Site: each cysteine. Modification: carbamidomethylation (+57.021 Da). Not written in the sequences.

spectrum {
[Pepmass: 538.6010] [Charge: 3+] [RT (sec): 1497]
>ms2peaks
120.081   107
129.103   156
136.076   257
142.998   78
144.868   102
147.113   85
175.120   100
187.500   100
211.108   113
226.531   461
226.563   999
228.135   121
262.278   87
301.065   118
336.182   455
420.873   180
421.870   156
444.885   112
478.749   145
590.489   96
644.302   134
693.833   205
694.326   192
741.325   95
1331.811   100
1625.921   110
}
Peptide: VQVSEDVADPADRGR
Reliability: 90%
Modified residues: none
Calculated mass: 1612.7805 Da
Error: +0.4 ppm
Bonds covered: 5 of 14
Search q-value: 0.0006
Protein: Uncharacterized protein (FOMPIDRAFT_1118373, S8EBX1)
Position in protein: 319-333
Precursor neutral mass: 1612.781 Da
Order not fixed by the main ion series: V1-Q2, S4-D6, V7-D9, P10-G14
Annotated peaks:
175.120: y1
336.182: y6^2
478.749: y9^2
644.302: y12^2
693.833: y13^2
228.135: b2
211.108: b2-17

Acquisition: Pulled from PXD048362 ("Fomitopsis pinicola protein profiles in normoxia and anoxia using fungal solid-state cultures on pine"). Origin (species): Fomitopsis pinicola. Digestion was done with trypsin. Spectra were acquired on Orbitrap Exploris 480.